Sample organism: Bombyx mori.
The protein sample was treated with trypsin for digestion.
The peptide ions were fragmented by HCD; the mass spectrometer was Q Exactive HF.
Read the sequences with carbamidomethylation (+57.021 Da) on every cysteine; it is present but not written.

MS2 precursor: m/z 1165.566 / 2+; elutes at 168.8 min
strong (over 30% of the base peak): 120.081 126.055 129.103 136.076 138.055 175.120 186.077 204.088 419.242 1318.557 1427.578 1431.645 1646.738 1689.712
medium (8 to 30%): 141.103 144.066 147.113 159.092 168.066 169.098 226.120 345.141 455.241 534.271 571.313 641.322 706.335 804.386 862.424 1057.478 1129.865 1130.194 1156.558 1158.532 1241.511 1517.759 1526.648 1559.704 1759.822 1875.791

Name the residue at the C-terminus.
Arginine (R)

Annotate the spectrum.
* 175.12 = y1
* 419.24 = y3
* 534.27 = y4
* 1057.48 = y8
* 1158.53 = y9
* 1318.56 = y10
* 1431.65 = y11
* 1559.70 = y12
* 1646.74 = y13
* 1759.82 = y14
* 571.31 = b5
* 1156.56 = p-18(2+)
* 345.14 = int SEQ
* 120.08 = imm F
* 136.08 = imm Y

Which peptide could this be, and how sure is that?
1. LLSEQLSQLCTCTYVDPFR, 0.99